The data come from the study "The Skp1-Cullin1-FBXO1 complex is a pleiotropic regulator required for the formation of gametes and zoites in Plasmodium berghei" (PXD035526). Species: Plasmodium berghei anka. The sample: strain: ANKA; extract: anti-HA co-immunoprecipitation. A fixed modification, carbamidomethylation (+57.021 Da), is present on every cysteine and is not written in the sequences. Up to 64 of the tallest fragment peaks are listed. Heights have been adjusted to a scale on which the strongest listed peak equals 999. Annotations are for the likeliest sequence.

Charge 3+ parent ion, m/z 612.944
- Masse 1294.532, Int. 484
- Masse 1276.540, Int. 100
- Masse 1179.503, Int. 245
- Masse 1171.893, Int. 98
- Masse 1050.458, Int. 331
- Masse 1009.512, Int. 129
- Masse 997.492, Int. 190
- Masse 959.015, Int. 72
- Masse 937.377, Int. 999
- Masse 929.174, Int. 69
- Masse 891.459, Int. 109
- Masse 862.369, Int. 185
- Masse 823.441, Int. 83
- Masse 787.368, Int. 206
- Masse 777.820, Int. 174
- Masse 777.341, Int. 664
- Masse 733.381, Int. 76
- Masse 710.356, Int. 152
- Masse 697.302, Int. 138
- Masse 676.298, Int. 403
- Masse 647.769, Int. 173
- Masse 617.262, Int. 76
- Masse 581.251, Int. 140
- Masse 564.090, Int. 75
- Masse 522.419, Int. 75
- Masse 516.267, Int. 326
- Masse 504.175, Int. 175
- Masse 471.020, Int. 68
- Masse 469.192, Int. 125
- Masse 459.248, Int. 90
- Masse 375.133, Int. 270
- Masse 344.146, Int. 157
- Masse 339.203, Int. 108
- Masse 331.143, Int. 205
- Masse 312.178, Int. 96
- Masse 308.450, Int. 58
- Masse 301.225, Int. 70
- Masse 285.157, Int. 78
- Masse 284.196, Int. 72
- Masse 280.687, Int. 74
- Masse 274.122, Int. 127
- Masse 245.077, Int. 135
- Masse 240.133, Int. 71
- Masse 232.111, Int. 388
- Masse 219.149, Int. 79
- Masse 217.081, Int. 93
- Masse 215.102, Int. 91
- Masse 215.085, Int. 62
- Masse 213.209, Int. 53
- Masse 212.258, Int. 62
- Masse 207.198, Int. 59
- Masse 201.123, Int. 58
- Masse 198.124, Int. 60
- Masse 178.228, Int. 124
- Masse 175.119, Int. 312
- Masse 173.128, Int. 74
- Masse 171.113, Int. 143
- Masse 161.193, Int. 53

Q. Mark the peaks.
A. 171.113 -> b2 | 175.119 -> y1 | 215.102 -> internal VD | 217.081 -> internal DE-CO | 245.077 -> internal DE | 274.122 -> internal LC | 284.196 -> b3 | 312.178 -> y2 | 331.143 -> internal GLC | 344.146 -> internal VDE | 375.133 -> internal CVD | 459.248 -> y3 | 469.192 -> y7++ | 504.175 -> internal CVDE | 516.267 -> y4 | 581.251 -> y9-H2O++ | 647.769 -> y10++ | 676.298 -> y5 | 697.302 -> y11++ | 777.341 -> y6 | 787.368 -> b7 | 862.369 -> y14++ | 937.377 -> y7 | 1050.458 -> y8 | 1179.503 -> y9 | 1294.532 -> y10

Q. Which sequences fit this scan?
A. LGLCVDEICTCGFHR
Chance of being right: 0.99